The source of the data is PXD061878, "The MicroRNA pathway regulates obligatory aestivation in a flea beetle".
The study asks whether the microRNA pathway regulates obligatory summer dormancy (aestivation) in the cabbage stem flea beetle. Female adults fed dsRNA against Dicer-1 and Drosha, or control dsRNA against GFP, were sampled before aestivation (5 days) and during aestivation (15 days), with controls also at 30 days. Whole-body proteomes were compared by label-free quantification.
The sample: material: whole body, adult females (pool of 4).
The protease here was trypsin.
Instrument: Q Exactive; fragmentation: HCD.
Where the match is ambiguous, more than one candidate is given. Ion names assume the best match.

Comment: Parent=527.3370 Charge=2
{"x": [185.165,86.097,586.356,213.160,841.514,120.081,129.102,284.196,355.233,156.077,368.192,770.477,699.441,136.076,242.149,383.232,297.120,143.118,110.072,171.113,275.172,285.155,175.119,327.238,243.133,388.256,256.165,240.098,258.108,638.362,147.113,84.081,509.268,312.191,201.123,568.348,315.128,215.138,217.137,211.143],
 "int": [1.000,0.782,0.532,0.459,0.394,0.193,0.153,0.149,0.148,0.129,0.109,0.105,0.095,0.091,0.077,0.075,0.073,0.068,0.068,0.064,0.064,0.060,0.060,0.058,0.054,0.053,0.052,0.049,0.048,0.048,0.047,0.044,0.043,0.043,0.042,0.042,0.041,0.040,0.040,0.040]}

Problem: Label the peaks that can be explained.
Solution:
- K-NH3 immonium, 84.081
- L/I immonium, 86.097
- y1-H2O, 129.102
- internal-VA-CO, 143.118
- y1, 147.113
- internal-VA, 171.113
- a2, 185.165
- internal-IP, 211.143
- b2, 213.160
- internal-TL, 215.138
- internal-VAA, 242.149
- internal-AAI, 256.165
- y3, 275.172
- b3, 284.196
- internal-IPT, 312.191
- a4, 327.238
- b4, 355.233
- internal-AIPT, 383.232
- y4, 388.256
- y6-H2O, 568.348
- y6, 586.356
- y7, 699.441
- y8, 770.477
- y9, 841.514

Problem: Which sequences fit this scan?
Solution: LVAAIPTLAGK - 99%

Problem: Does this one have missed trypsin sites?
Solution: No, none.

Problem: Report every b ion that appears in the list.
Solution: b2, b3 and b4.

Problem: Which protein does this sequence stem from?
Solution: ATP synthase subunit g (PSYICH_LOCUS479, A0A9P0G6K1), residues 4 to 14.